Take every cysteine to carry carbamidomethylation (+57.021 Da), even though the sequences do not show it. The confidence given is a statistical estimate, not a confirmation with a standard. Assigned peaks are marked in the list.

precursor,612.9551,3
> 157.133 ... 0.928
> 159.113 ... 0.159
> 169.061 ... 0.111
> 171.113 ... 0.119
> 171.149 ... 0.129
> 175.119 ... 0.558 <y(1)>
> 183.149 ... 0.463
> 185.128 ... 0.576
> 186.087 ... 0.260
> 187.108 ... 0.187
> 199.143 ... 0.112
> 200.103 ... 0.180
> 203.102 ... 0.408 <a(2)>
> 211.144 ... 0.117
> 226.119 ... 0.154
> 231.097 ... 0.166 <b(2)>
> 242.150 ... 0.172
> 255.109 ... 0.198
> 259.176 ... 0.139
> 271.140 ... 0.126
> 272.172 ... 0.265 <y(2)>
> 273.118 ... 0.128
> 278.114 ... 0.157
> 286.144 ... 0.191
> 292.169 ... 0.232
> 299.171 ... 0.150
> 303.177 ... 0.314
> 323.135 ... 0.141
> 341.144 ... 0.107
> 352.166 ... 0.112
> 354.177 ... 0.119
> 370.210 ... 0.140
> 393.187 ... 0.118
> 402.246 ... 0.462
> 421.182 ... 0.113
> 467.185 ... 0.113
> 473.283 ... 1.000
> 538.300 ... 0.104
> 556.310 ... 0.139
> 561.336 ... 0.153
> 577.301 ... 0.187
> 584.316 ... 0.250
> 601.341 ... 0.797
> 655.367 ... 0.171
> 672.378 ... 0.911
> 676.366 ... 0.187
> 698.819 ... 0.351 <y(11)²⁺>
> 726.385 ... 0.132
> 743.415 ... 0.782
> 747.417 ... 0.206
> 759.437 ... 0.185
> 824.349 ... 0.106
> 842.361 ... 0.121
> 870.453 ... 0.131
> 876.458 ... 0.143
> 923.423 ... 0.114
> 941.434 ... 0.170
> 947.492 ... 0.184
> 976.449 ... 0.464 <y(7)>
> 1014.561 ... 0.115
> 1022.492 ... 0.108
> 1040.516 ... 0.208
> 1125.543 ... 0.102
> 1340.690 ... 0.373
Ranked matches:
- TEPLPADHPYWQ(+0.98)EPR | 0.50
- something unlisted | 0.50

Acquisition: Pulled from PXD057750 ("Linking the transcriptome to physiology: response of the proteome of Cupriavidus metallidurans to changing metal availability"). The sample was obtained from Cupriavidus metallidurans CH34. Sample details: medium: Tris-buffered mineral salt medium with sodium gluconate. Proteolysis: trypsin. The measurements used Orbitrap Exploris 480 as the mass spectrometer and HCD for fragmentation.